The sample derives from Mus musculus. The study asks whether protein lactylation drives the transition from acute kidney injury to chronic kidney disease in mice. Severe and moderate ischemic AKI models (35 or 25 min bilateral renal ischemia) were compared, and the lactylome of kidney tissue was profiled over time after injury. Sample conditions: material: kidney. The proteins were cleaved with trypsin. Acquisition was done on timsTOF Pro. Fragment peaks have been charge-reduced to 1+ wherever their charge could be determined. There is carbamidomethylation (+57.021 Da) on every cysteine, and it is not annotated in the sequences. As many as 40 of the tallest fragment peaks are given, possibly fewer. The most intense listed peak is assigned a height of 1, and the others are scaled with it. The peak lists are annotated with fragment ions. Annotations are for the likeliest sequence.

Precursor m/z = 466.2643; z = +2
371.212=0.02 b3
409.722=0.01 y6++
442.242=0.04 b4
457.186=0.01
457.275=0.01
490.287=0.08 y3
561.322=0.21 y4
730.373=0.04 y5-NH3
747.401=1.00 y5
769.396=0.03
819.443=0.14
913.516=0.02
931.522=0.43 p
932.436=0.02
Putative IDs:
1) LAWAK(hib)EK | leaning, 75%
2) LAWAKEK(hib) | doubtful, 10%
From protein: Hydroxyacylglutathione hydrolase, mitochondrial (Hagh, Q99KB8); Protein positions: 246-252; Taxon: Mus musculus; Precursor neutral mass: 930.514 Da